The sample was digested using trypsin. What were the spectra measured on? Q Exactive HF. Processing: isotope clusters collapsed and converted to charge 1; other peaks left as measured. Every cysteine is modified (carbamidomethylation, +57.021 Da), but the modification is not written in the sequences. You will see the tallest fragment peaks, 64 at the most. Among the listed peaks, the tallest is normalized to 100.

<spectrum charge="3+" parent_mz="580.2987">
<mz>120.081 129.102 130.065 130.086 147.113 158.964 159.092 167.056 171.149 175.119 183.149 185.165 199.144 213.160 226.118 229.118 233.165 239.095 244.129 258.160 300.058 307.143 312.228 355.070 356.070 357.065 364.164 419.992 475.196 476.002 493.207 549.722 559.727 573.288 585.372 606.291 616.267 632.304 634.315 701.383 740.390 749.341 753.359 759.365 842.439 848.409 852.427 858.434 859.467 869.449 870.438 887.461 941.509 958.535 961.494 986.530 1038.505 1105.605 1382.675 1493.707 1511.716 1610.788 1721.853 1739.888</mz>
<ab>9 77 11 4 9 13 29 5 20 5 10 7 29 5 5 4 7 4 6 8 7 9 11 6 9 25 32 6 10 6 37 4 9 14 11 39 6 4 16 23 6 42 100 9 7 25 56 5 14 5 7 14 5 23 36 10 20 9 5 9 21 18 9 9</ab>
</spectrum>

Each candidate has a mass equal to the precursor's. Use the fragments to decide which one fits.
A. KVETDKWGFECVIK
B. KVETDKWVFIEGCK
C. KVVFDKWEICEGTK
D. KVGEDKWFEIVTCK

B. Matches among the b and y ions: 9 for A, 15 for B, 3 for C and 4 for D.

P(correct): 95%
Identified fragments:
* 753.359 = y6
* 129.102 = y1-H2O
* 852.427 = y7
* 606.291 = y5
* 493.207 = y4
* 364.164 = y3
* 159.092 = immonium W
* 958.535 = a8
* 701.383 = b6
* 1511.716 = y12
* 1038.505 = y8
* 1610.788 = y13
* 859.467 = a7
* 887.461 = b7
* 573.288 = b5
* 986.530 = b8
* 475.196 = y4-H2O
* 120.081 = immonium F
* 1493.707 = y12-H2O
* 307.143 = y2
* 147.113 = y1
* 870.438 = b7-NH3
* 244.129 = internal-DK
* 1382.675 = y11
* 869.449 = b7-H2O
* 130.086 = y1-NH3
* 229.118 = internal-VE